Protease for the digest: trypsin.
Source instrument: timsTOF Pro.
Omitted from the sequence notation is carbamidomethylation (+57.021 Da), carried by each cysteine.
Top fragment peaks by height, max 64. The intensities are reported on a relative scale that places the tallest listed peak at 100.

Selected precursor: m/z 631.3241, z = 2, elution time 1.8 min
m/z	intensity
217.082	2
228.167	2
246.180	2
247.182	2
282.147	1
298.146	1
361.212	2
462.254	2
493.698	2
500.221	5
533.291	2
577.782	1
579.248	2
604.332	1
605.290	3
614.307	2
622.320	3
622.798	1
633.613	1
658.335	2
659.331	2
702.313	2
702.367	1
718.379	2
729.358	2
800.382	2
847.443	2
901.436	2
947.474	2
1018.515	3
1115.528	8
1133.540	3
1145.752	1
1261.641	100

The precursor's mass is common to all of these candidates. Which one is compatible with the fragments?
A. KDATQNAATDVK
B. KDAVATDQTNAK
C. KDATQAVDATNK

A, KDATQNAATDVK. Ion types: b and y; matched: 13 for A, 4 for B and 5 for C.

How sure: 0.99
Interpreted peaks:
- y2+, 246.18
- y3+, 361.21
- y4+, 462.25
- y5+, 533.29
- y6+, 604.33
- y7+, 718.38
- y9+, 947.47
- y10+, 1018.52
- y11+, 1133.54
- b7+, 729.36
- b8+, 800.38
- b9+, 901.44
- b11+, 1115.53
- b10-NH3++, 500.22
- precursor-H2O++, 622.32
- precursor+, 1261.64